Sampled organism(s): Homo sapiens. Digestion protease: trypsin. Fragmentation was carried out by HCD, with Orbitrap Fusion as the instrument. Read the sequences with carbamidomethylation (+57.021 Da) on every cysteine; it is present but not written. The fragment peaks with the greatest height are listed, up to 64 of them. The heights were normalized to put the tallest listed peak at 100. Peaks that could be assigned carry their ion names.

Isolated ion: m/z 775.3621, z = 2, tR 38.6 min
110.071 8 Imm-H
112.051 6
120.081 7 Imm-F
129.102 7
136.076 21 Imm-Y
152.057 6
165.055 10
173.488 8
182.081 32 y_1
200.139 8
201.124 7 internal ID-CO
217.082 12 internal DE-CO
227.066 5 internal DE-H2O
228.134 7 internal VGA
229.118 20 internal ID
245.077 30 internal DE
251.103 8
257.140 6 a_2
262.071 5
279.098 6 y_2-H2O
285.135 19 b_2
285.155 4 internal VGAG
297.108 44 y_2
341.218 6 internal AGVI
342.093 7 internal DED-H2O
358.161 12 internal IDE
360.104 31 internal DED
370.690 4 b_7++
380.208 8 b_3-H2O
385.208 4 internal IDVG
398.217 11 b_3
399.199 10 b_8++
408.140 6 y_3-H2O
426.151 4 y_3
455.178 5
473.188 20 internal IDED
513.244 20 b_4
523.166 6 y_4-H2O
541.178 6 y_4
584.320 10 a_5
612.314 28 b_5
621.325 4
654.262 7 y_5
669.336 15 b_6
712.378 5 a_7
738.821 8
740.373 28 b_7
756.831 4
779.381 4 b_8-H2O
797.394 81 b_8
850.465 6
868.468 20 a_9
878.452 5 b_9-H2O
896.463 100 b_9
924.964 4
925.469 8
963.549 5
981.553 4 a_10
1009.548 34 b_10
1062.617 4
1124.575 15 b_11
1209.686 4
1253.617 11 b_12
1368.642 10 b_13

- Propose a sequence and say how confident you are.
  HFIDVGAGVIDEDY
Match confidence: 99%

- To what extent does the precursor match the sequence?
  The calculated m/z equals 775.3621; accordingly, the error equals 0.0 ppm.

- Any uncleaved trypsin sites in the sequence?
  No site was missed.

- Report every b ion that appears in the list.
  b2, b3, b4, b5, b6, b7, b8, b9, b10, b11, b12 and b13.

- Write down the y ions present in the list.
  y1, y2, y3, y4 and y5.